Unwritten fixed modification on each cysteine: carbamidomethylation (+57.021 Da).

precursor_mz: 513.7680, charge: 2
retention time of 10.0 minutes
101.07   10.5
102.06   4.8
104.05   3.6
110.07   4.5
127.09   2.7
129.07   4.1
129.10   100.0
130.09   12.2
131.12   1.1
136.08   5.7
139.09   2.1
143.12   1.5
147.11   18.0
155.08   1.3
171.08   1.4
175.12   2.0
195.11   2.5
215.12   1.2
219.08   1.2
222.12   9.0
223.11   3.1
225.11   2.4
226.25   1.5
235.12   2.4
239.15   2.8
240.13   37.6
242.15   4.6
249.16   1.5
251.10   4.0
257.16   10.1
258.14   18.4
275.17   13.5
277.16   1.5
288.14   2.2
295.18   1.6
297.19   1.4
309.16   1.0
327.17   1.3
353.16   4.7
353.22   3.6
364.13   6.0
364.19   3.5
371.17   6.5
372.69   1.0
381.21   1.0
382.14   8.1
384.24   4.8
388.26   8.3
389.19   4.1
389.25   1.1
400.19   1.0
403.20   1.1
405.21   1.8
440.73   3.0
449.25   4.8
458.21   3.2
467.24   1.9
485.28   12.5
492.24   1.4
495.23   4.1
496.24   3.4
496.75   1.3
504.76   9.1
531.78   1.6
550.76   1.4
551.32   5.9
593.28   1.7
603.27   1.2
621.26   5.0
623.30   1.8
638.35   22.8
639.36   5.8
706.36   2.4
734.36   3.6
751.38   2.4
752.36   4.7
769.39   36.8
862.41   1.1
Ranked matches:
1. EKMSYLQK, high, 99%
Mods: none; Chemical formula: C45H75N11O14S; Theoretical neutral mass: 1025.5216 Da; Error: -0.1 ppm; Intensity explained: 79%; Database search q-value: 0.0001; Precursor neutral mass: 1025.521 Da; Order not fixed by the main ion series: none
Interpreted peaks:
- 101.07: imm Q
- 102.06: a(1)
- 104.05: imm M
- 129.10: y(1)-H2O
- 130.09: y(1)-NH3
- 136.08: imm Y
- 147.11: y(1)
- 219.08: int. MS
- 223.11: int. SY-CO
- 240.13: b(2)-H2O
- 242.15: int. LQ
- 249.16: int. YL-CO
- 251.10: int. SY
- 257.16: y(2)-H2O
- 258.14: b(2)
- 275.17: y(2)
- 277.16: int. YL
- 364.13: int. MSY-H2O
- 364.19: int. SYL
- 371.17: b(3)-H2O
- 382.14: int. MSY
- 388.26: y(3)
- 389.19: b(3)
- 405.21: int. YLQ
- 440.73: y(7)-NH3²⁺
- 449.25: y(7)²⁺
- 458.21: b(4)-H2O
- 492.24: int. SYLQ
- 495.23: int. MSYL
- 504.76: parent-H2O²⁺
- 551.32: y(4)
- 621.26: b(5)-H2O
- 638.35: y(5)
- 734.36: b(6)-H2O
- 751.38: y(6)-H2O
- 752.36: b(6)
- 769.39: y(6)
- 862.41: b(7)-H2O

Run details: Proteins were digested with trypsin. Data acquired on Orbitrap Exploris 480.